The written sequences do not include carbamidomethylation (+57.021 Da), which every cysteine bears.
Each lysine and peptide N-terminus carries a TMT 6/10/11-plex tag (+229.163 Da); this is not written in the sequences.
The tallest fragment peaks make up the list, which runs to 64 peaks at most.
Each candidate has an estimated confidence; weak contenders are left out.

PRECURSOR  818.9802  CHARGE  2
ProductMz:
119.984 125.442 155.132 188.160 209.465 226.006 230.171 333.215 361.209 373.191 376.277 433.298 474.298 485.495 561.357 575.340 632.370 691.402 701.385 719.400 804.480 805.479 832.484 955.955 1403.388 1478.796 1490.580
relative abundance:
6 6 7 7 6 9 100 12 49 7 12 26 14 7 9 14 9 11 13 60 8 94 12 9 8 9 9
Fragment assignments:
- y1 +K, 376.28
- y2 +G, 433.30
- y3 +Q, 561.36
- y5 +PF, 805.48
- b1 +M, 361.21
- b2 +L, 474.30
- b3 +T, 575.34
- b4 +G, 632.37
- b5 +S, 719.40
- b6 +L, 832.48
- y4-NH3, 691.40
- b5-H2O, 701.39
- a1, 333.22
- int PFQ, 373.19
- tag ion, 230.17
Hits:
#1 MLTGSLPFQGK [99%]
Mass error: +2.1 ppm
Termini: one end was not made by the enzyme

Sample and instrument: Source species: Homo sapiens. The sample: material: lysate mix of HEK293, K-562, HepG2 cells and placenta; method: kinobeads pull-down, TMT labelled. The digest was prepared with trypsin.